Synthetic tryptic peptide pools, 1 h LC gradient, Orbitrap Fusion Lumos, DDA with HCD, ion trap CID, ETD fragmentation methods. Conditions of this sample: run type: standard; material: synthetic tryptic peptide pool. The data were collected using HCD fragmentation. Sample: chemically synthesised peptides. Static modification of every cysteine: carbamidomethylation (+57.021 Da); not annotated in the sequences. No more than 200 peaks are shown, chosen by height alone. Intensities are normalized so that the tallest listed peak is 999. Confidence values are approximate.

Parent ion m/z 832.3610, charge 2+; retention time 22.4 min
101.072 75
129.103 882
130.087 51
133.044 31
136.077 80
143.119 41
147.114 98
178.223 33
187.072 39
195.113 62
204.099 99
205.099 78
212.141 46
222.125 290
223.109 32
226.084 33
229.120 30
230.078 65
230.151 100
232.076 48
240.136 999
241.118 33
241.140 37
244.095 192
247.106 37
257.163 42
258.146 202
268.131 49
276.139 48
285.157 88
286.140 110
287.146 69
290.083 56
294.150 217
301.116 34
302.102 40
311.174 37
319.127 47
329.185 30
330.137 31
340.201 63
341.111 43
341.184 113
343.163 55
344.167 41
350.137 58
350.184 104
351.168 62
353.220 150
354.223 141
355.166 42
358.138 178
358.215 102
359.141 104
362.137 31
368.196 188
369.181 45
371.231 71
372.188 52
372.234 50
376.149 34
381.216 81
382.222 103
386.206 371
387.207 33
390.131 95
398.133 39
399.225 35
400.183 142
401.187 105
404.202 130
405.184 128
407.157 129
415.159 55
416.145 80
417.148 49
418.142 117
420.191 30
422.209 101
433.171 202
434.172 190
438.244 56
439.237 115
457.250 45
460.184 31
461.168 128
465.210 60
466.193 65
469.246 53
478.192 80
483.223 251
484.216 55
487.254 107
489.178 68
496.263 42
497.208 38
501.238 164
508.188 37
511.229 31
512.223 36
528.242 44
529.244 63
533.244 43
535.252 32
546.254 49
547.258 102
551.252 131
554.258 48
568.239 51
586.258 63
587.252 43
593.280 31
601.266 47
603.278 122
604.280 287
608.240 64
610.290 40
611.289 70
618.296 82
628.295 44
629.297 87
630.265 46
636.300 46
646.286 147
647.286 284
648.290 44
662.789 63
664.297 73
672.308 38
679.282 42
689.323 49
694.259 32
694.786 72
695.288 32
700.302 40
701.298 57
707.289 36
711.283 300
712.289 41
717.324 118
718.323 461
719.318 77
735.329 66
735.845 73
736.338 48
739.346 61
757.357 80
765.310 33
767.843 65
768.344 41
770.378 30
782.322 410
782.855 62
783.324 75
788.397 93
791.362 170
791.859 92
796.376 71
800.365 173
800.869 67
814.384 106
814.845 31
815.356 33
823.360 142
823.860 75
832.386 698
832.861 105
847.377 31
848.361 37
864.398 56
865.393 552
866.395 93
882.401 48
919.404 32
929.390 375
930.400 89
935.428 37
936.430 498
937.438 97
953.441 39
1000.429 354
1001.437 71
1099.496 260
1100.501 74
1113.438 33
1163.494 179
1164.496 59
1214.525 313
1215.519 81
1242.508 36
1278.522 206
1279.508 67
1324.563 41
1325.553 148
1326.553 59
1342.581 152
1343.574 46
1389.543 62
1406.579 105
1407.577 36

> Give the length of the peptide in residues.
13 residues in total.

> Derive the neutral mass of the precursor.
1662.707 Da = 2 × (m/z − 1.00728).

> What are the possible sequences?
EKQDYAFACEQM(ox)K
Conf.: high

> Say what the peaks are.
y1 +K (147.114), y2 +M(ox) (294.150), y3 +Q (422.209), y4 +E (551.252), y5 +C (711.283), y6 +A (782.322), y7 +F (929.390), y8 +A (1000.429), y9 +Y (1163.494), y10 +D (1278.522), y11 +Q (1406.579), y12^2 +K (767.843), b2 +EK (258.146), b3 +Q (386.206), b4 +D (501.238), b5 +Y (664.297), b6 +A (735.329), b7 +F (882.401), b8 +A (953.441), b10 +CE (1242.508), y1-H2O (129.103), y1-NH3 (130.087), y2-H2O (276.139), y3-H2O (404.202), y3-NH3 (405.184), y4-CH4SO (487.254), y4-H2O (533.244), y5-CH4SO (647.286), y5-NH3 (694.259), y6-CH4SO (718.323), y7-CH4SO (865.393), y8-CH4SO (936.430), y9-CH4SO (1099.496), y11-CH4SO (1342.581), y11-NH3 (1389.543), y11-H2O^2 (694.786), y12-CH4SO^2 (735.845), b2-H2O (240.136), b2-NH3 (241.118), b3-H2O (368.196), b3-NH3 (369.181), b4-H2O (483.223), b5-H2O (646.286), b6-H2O (717.324), b7-H2O (864.398), b8-H2O (935.428), a2 (230.151), a3 (358.215), a5 (636.300), a10 (1214.525), precursor-CH4SO^2 (800.365), precursor-H2O^2 (823.360), AC internal (232.076), QD internal (244.095), KQ internal (257.163), CE internal (290.083), DYA internal (350.137), KQD internal (372.188), QDY internal (407.157), CEQ internal (418.142), QDYA internal (478.192), ACEQ internal (489.178), DYAF internal (497.208), FACE internal (508.188), KQDY internal (535.252), imm. Q (101.072), imm. C(cam) (133.044), imm. Y (136.077), b2-H2O iso1 (241.140), b3 iso1 (387.207), y5-CH4SO iso1 (648.290), y11-H2O^2 iso1 (695.288), y5 iso1 (712.289), y6-CH4SO iso1 (719.318), y12-CH4SO^2 iso1 (736.338), y12^2 iso1 (768.344), y6 iso1 (783.324), precursor-CH4SO^2 iso1 (800.869), precursor-H2O^2 iso1 (823.860), y7-CH4SO iso1 (866.395), y7 iso1 (930.400), y8-CH4SO iso1 (937.438), y8 iso1 (1001.437), y9-CH4SO iso1 (1100.501), y9 iso1 (1164.496), a10 iso1 (1215.519), y10 iso1 (1279.508), y11-CH4SO iso1 (1343.574), y11 iso1 (1407.577)

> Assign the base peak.
m/z 240.136, ion b2-H2O, the first 2 residues (EK), charge 1+ after loss of water.

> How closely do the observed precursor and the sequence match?
That is an error of +3.4 ppm, since the calculated m/z is 832.3582.

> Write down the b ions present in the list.
b2, b3, b4, b5, b6, b7, b8 and b10.

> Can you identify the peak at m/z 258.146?
The peak at m/z 258.146 comes from b2, that is, the first 2 residues (EK), charge 1+.